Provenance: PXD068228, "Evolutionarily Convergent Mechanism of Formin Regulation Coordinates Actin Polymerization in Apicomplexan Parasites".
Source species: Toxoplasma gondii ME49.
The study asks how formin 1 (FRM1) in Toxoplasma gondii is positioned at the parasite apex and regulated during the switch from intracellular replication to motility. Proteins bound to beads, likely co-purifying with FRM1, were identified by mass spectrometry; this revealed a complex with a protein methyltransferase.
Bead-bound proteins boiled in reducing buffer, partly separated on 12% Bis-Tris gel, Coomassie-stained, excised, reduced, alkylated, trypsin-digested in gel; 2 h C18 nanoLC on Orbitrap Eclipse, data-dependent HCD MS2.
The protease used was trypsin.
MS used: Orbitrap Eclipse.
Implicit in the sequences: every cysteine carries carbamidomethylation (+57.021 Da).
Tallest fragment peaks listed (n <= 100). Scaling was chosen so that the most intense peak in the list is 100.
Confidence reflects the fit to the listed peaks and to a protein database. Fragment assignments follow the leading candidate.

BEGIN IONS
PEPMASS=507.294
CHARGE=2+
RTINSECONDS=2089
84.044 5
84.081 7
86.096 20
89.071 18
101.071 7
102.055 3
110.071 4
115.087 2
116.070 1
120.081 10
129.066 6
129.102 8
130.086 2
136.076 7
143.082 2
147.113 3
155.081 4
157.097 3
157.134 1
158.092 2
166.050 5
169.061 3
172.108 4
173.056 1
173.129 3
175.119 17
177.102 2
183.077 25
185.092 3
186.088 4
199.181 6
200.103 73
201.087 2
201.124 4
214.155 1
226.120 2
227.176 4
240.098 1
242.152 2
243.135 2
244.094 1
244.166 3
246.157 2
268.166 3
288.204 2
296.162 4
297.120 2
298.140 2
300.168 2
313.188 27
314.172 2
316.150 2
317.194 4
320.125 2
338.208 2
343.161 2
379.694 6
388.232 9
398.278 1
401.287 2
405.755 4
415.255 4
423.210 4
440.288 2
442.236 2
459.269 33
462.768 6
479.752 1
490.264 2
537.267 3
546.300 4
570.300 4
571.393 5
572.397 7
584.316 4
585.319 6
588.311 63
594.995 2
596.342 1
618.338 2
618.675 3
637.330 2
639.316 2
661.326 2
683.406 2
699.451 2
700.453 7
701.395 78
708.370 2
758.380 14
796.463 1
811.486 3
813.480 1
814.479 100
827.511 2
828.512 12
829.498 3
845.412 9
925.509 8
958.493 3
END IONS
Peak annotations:
  175.119 y1 +R
  246.157 y2 +A
  317.194 y3 +A
  388.232 y4 +A
  459.269 y5 +A
  588.311 y6 +E
  701.395 y7 +L
  814.479 y8 +L
  200.103 b2 +AQ
  313.188 b3 +L
  158.092 y1-17
  300.168 y3-17
  570.300 y6-18
  796.463 y8-18
  925.509 y9-17
  462.768 y9-18^2
  183.077 b2-17
  296.162 b3-17
  172.108 a2
  115.087 int AA-28
  143.082 int AA
  199.181 int LL-28
  201.087 int EA
  214.155 int QL-28
  227.176 int LL
  242.152 int QL
  243.135 int LE
  314.172 int LEA
  343.161 int EAAA
  84.044 imm(E-18)
  86.096 imm(L/I)
  101.071 imm(Q)
  102.055 imm(E)
Interpretation: AQLLEAAAAR, probability 90%
Mods: none
Monoisotopic mass: 1012.5665 Da
Share of listed intensity explained: 67%
Backbone bonds with an ion: 8 of 9
Observed mass: 1012.573 Da